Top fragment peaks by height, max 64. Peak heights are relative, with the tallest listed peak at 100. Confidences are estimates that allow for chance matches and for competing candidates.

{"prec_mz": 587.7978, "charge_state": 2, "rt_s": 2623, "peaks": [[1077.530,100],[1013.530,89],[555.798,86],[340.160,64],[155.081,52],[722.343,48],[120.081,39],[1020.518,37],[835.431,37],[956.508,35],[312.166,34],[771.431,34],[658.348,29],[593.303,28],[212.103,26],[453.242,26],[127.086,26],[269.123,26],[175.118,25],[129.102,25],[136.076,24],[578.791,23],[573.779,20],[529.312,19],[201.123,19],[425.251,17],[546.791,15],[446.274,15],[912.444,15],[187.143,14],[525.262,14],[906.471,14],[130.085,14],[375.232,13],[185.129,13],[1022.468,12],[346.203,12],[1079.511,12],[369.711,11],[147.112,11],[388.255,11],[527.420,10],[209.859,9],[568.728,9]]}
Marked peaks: 175.12 [y1], 375.23 [y3], 446.27 [y4], 593.30 [y5], 722.34 [y6], 835.43 [y7], 906.47 [y8], 1020.52 [y10], 1077.53 [y11], 155.08 [b2], 212.10 [b3], 269.12 [b4], 340.16 [b5], 453.24 [b6], 658.35 [y6-CH4SO], 771.43 [y7-CH4SO], 956.51 [y10-CH4SO], 1013.53 [y11-CH4SO], 127.09 [a2], 312.17 [a5], 425.25 [a6], 555.80 [p-CH4SO²⁺], 578.79 [p-H2O²⁺], 185.13 [AL internal], 201.12 [LS internal]
Assignment: PGGGALEM[Oxidation]ALSR, almost certain, 99%
PTMs: oxidation on M8 | Elemental formula: C48H83N15O17S | Theoretical neutral mass: 1173.5812 Da | Precursor error: -0.1 ppm | Bonds covered: 10 of 11 | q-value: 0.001 | Source protein: T-complex protein 1 subunit gamma (cct-3, Q9N4J8) | Residues: 411-422 | Taxon: Caenorhabditis elegans | Order not fixed by the main ion series: L10-S11

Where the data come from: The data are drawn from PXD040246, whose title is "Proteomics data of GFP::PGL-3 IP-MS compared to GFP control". Organism: Caenorhabditis elegans. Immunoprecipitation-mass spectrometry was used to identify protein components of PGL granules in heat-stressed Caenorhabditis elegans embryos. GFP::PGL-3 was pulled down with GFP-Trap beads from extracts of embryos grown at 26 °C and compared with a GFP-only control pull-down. Digestion of the proteins employed trypsin. Instrument and fragmentation method: Orbitrap Exploris 480, HCD.